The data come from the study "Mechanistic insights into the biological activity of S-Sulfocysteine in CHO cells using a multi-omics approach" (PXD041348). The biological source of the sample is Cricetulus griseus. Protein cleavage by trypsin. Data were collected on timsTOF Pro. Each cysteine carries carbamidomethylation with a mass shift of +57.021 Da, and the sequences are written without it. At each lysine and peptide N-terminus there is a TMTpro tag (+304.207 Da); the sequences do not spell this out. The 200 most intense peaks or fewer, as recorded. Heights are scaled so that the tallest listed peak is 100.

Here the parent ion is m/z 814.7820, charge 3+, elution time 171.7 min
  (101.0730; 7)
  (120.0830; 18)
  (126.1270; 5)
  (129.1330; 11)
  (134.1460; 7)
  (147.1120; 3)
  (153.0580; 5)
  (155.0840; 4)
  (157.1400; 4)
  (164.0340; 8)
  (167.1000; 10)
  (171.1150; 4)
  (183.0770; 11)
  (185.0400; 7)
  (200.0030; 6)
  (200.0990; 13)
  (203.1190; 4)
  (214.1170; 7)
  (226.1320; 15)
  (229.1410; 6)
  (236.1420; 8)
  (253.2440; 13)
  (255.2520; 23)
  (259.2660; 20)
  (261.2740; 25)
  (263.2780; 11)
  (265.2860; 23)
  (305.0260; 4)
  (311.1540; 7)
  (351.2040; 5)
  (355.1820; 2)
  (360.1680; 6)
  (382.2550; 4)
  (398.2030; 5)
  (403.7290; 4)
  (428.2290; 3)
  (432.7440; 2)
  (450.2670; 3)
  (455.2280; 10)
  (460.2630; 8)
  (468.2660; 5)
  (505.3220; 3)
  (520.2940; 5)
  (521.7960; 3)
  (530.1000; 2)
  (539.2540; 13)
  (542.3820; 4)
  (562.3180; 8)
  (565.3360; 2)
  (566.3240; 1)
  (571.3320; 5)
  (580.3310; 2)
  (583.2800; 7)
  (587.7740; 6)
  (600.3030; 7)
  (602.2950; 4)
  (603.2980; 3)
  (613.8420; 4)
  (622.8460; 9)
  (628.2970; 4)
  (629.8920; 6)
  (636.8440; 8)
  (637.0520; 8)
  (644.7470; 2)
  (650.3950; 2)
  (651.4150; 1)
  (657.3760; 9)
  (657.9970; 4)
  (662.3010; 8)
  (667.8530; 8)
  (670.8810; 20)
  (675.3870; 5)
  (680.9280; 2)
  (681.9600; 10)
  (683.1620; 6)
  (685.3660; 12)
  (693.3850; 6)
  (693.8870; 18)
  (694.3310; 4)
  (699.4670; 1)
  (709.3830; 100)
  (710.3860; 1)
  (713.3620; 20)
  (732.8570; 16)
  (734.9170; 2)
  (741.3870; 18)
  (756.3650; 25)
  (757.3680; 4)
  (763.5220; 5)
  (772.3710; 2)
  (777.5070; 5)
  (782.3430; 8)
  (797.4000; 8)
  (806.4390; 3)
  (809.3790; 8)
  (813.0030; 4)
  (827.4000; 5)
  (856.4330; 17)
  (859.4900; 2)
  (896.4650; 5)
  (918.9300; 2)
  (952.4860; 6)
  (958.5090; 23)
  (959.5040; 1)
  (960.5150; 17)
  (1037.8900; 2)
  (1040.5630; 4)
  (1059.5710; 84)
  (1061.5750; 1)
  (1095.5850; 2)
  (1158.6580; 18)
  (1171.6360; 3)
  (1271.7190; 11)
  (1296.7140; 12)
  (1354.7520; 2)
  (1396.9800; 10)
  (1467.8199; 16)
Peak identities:
m/z 709.38: b4
m/z 1059.57: b8
m/z 958.51: y11
m/z 120.08: F immonium
m/z 1158.66: b9
m/z 960.52: b7
m/z 1467.82: b12-NH3
m/z 129.13: reporter
m/z 562.32: b3
m/z 134.15: reporter
m/z 351.20: internal-PPGV
m/z 126.13: reporter
m/z 398.20: internal-PTAGA
m/z 806.44: b5
m/z 710.39: b4 M+1
m/z 959.50: y11 M+1
Proposed peptide: EAGFPPGVVNIVPGFGPTAGAAI (probable, 90%)
Mods: only the fixed ones | Chemical formula: C108[13C]7H177N25[15N]2O31 | Calculated mass: 2441.3279 Da | Bonds covered: 7 of 22 | Peptide ends: one end was not made by the enzyme | Order not fixed by the main ion series: E1-G3, P6-G7, N10-V12, P13-I23